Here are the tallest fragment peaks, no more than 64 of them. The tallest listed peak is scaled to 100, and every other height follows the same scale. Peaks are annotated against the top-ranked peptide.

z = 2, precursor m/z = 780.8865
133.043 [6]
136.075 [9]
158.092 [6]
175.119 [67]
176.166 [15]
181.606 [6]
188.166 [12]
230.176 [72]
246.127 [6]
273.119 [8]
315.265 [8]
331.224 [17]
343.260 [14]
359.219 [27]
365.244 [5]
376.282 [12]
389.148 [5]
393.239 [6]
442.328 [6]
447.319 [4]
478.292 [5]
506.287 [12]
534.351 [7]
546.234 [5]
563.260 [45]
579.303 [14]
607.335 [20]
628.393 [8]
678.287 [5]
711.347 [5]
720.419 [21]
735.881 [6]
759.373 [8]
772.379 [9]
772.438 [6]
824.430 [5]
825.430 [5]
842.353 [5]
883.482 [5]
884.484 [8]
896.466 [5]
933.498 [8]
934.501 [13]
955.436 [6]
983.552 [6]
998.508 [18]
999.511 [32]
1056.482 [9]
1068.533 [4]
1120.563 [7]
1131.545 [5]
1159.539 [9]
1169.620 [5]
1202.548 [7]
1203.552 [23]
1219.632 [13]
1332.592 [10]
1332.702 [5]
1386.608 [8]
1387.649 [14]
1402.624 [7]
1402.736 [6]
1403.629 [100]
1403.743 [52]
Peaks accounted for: 175.119 (y1) | 563.260 (y4) | 678.287 (y5) | 1202.548 (y9) | 359.219 (b1) | 506.287 (b2) | 607.335 (b3) | 720.419 (b4) | 883.482 (b5) | 998.508 (b6) | 158.092 (y1-NH3) | 273.119 (y2-NH3) | 546.234 (y4-NH3) | 331.224 (a1) | 478.292 (a2) | 772.379 (p-NH3²⁺) | 389.148 (DC[Carbamidomethyl]L internal) | 133.043 (imm. C(cam)) | 136.075 (imm. Y)
Peptide: [TMT6plex]-EFTLYDC[Carbamidomethyl]LDR, confident, 99%
PTMs: a TMT 6/10/11-plex tag on the N-terminus and carbamidomethylation on C7 | Chemical formula: C66[13C]4H106N15[15N]O22S | Monoisotopic mass: 1559.7493 Da | Error: +5.9 ppm | Bonds covered: 7 of 9 | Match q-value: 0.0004 | Protein match: Threonine--tRNA ligase (thrS, Q8XE27) | Observed mass: 1559.758 Da

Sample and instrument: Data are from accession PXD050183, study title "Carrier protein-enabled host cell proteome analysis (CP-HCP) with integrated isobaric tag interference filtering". Species of origin: Escherichia coli. DH5-alpha E. coli grown in LB, lysed, trypsin-digested, TMT-labelled and multiplexed with varying carrier proteome and BSA; analysed on Orbitrap Fusion by data-dependent MS2 or SPS-MS3 with real-time search. Experimental condition: strain: DH5-alpha; material: cell lysate digest; medium: LB broth. Digestion protease: trypsin. Spectra were acquired by HCD fragmentation; the instrument was Orbitrap Fusion.